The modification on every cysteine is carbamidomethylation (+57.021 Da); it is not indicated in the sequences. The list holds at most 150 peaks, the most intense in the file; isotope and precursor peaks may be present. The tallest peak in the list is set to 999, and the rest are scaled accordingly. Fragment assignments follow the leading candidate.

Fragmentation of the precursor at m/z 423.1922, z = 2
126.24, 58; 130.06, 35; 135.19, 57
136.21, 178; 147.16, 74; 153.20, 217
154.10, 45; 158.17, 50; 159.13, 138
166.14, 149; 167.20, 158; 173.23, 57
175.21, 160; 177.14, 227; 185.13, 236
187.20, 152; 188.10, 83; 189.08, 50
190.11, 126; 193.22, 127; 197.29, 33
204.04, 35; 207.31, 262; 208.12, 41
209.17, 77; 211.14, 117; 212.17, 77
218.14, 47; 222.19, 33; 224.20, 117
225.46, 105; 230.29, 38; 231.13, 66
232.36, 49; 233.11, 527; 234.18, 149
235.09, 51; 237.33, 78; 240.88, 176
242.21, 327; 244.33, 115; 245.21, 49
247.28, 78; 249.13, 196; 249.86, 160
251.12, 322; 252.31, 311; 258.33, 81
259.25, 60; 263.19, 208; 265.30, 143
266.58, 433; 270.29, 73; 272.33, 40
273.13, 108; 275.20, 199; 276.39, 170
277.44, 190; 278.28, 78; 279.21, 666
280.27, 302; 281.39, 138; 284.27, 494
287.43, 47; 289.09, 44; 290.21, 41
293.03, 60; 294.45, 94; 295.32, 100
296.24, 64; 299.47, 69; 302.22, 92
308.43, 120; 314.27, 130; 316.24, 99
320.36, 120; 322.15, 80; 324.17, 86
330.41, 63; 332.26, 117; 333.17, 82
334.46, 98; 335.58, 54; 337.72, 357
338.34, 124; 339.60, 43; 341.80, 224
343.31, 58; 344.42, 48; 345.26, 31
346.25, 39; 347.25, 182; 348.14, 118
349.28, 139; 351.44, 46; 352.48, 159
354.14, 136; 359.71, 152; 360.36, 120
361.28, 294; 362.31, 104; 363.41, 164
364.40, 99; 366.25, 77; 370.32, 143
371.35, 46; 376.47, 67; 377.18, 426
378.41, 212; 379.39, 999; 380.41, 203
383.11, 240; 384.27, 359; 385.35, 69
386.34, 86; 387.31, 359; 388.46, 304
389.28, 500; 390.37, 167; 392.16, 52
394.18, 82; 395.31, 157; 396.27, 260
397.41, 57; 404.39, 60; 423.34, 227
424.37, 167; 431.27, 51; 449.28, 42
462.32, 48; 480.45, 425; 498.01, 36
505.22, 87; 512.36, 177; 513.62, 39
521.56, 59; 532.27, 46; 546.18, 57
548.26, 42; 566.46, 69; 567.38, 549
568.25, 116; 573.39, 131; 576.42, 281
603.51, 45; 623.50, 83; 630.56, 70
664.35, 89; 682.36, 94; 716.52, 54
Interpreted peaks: 379.39: y3, 279.21: b2, 567.38: y5, 284.27: y5^2+, 480.45: y4, 242.21: y2, 251.12: a2, 185.13: y1, 380.41: y3 iso1, 568.25: y5 iso1, 682.36: y6, 366.25: b3, 462.32: y4-H2O, 449.28: b4-H2O
Interpretation: YDSTHGR(+10.01)
Estimated probability: 99%
Runners-up: none
Formula: C28[13C]6H50N8[15N]4O13
Calculated monoisotopic mass: 844.3703 Da
Matched intensity: 21%
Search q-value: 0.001
Observed mass: 844.370 Da

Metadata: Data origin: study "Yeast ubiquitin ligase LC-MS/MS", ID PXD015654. The biological source of the sample is Saccharomyces cerevisiae. Protein digestion was performed with trypsin. Fragmentation was carried out by CID, with LTQ Orbitrap Velos as the instrument. Fragments were measured at unit resolution, so match them within 0.5 m/z.